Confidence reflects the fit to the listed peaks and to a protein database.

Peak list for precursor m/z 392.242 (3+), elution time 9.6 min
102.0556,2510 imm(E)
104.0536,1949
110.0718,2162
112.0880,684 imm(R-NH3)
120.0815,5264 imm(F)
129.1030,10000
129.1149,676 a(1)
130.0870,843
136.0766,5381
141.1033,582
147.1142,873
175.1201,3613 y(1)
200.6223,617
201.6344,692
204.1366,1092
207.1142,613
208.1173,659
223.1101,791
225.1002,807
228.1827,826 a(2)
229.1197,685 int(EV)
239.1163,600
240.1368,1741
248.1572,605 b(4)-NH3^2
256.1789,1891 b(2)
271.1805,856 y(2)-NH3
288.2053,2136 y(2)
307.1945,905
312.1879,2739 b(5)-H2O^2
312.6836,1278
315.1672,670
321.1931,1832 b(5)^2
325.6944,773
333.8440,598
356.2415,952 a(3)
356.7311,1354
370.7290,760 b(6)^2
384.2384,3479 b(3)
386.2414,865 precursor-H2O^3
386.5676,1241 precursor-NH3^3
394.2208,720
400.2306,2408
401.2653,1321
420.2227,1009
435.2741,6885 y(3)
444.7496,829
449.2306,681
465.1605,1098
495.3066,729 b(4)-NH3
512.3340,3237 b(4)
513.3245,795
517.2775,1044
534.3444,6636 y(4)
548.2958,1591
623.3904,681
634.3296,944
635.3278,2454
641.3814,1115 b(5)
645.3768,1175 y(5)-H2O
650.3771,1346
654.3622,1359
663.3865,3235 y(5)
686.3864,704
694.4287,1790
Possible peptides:
#1 RVQKEVFIR (99%)
Elemental formula: C53H91N17O13
Theoretical neutral mass: 1173.6982 Da
Bonds covered: 7 of 8
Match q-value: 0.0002
Protein match: Tat-linked quality control protein TatD (DEACI_0506, A0A8S0WE54)
Location: 105-113
Protein's organism: Acididesulfobacillus acetoxydans

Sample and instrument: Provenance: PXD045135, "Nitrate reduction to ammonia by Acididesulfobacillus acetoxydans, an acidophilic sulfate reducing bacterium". The origin of the sample is Acididesulfobacillus acetoxydans. Sample conditions: strain: DSM 29876; material: cells; medium: anoxic basal medium with glycerol and yeast extract; time: mid-exponential phase; treatment: sulfate as electron acceptor (20 mM sulfate). Protein cleavage by trypsin. Fragment spectra were generated by HCD and measured on Orbitrap Exploris 480.